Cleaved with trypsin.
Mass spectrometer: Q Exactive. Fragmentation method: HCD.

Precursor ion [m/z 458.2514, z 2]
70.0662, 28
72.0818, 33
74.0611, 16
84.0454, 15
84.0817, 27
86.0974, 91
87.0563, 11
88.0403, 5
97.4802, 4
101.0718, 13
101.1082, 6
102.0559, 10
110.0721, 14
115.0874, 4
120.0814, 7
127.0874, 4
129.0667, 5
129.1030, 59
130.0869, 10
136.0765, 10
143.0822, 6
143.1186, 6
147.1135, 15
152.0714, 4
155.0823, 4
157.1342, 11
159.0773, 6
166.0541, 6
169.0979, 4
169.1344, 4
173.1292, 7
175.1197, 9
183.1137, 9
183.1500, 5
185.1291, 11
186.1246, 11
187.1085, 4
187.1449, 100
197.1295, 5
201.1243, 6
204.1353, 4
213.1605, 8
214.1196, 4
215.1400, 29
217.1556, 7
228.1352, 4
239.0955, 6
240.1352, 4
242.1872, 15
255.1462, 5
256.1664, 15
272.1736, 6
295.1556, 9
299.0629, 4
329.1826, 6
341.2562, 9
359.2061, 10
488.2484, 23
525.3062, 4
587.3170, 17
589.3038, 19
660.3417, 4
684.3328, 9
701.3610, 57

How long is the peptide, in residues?
A total of 8 residues.

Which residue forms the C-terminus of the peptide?
Arginine, written R.

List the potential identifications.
{"TLNVESPR": "99%"}

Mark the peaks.
187.1449 = a2; 86.0974 = Imm-L/I; 701.3610 = y6; 72.0818 = Imm-V; 215.1400 = b2; 70.0662 = Imm-P; 488.2484 = y4; 587.3170 = y5; 74.0611 = a1; 84.0454 = Imm-E-18; 186.1246 = int. NV-28; 87.0563 = Imm-N; 102.0559 = Imm-E; 359.2061 = y3; 175.1197 = y1; 684.3328 = y6-17; 329.1826 = b3; 272.1736 = y2; 255.1462 = y2-17; 197.1295 = b2-18; 228.1352 = int. LN; 214.1196 = int. NV

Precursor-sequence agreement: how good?
The m/z calculates to 458.2483, so the error is +6.7 ppm.

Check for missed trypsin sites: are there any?
Missed cleavages: none.

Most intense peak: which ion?
The signal at m/z 187.1449 corresponds to a2, namely the first 2 residues (TL), charge 1+, minus CO.

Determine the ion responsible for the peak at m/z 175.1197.
m/z 175.1197: y1, the last residue (R), charge 1+.